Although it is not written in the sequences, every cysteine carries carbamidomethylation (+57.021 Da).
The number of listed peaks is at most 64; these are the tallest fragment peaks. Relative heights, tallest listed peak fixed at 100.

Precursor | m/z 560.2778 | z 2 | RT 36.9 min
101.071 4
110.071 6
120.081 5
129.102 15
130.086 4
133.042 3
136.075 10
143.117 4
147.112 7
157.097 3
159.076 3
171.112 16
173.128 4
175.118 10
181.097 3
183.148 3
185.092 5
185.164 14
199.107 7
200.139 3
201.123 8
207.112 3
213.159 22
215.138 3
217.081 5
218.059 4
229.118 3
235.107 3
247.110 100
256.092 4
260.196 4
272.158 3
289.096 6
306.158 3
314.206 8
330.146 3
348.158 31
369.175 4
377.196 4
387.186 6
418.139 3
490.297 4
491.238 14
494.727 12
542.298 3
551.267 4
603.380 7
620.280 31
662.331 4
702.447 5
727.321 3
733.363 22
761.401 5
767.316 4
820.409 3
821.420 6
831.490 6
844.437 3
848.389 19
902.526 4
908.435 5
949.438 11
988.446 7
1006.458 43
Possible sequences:
1. IGTDIENAMR, 99%
Chemical formula: C45H78N14O17S | Calculated mass: 1118.5390 Da | Precursor error: +1.8 ppm | Intensity explained: 37% | Backbone bonds with an ion: 9 of 9 | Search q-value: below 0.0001 | Measured neutral mass: 1118.541 Da | Order taken from the database: none
Interpreted peaks:
| m/z | ion |
|---|---|
| 143.117 | a2 |
| 171.112 | b2 |
| 175.118 | y1 |
| 272.158 | b3 |
| 306.158 | y2 |
| 369.175 | b4-18 |
| 377.196 | y3 |
| 387.186 | b4 |
| 491.238 | y4 |
| 494.727 | y9-18^2 |
| 551.267 | precursor-18^2 |
| 620.280 | y5 |
| 733.363 | y6 |
| 848.389 | y7 |
| 949.438 | y8 |
| 988.446 | y9-18 |
| 1006.458 | y9 |

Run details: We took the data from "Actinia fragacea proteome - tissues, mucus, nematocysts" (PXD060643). The sample analysed here came from Actinia fragacea. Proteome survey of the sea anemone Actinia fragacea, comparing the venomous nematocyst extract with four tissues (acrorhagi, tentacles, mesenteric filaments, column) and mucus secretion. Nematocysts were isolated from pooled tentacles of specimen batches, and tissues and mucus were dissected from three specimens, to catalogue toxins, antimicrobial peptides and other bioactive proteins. The sample: material: nematocysts; extract: SDT buffer protein extract, trypsin digest. Proteolytic enzyme: trypsin. The mass spectrometer used for acquisition was Q Exactive HF.